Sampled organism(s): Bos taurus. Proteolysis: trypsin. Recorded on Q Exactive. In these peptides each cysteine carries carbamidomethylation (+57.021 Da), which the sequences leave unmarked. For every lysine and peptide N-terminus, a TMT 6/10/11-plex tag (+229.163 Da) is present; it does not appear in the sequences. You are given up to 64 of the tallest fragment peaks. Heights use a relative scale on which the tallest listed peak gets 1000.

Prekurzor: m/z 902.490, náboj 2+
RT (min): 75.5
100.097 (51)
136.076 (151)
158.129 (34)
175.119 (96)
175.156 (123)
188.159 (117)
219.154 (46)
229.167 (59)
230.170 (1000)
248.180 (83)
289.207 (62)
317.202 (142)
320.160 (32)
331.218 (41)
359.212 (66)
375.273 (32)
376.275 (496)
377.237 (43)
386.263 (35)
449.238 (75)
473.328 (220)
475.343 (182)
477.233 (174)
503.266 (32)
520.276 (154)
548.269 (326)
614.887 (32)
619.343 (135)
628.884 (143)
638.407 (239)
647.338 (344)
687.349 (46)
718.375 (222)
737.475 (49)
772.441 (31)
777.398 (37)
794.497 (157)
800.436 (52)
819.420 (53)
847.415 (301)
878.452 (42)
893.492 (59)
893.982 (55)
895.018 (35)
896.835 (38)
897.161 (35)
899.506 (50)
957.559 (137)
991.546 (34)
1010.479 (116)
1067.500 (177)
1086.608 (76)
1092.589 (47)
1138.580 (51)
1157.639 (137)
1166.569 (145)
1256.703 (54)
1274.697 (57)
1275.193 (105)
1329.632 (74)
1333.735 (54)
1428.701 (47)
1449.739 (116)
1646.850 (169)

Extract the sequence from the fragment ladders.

Taking the precursor at m/z 902.490 with its charge of 2+, we get a neutral mass of 1802.965 Da.

y ladder, starting at 19.018 for water plus a proton, read from the C-terminus:
y1 376.275: +357.257 = K(+229.16)
y2 475.343: +99.068 = V
y3 638.407: +163.064 = Y
y4 737.475: +99.068 = V
y5 794.497: +57.022 = G
y6 957.559: +163.062 = Y
y7 1086.608: +129.049 = E
y8 1157.639: +71.031 = A
y9 1256.703: +99.064 = V
From the last y ion up to MH+: 547.27 = a gap that this step does not resolve

b-ion series, N-terminus onward, starting at 1.007 (a proton):
b1 317.202: +316.195 = S with the terminal +229.16
b2 477.233: +160.031 = C(+57.02)
b3 548.269: +71.036 = A
b4 647.338: +99.069 = V
b5 718.375: +71.037 = A
b6 847.415: +129.040 = E
b7 1010.479: +163.064 = Y
b8 1067.500: +57.021 = G
b9 1166.569: +99.069 = V
b10 1329.632: +163.063 = Y
b11 1428.701: +99.069 = V
From the last b ion to the whole peptide (MH+ - H2O): 357.26 = K(+229.16)

Peptide match SCAVAEYGVYVK; calc. mass 1802.964 Da.

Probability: 0.99
Ion assignments: whole tag 230.170, y1 376.275, b4 647.338, b3 548.269, b6 847.415, y3 638.407, b5 718.375, y2 475.343, b8 1067.500, b2 477.233, y5 794.497, a3 520.276, Imm-Y 136.076, b9 1166.569, b1 317.202, y6 957.559, y8 1157.639, a4 619.343, b7 1010.479, y7 1086.608, a2 449.238, b10 1329.632, a1 289.207, parent-NH3^2 893.982, y9 1256.703, a6 819.420, a9 1138.580, y4 737.475, b11 1428.701, YGV internal 320.160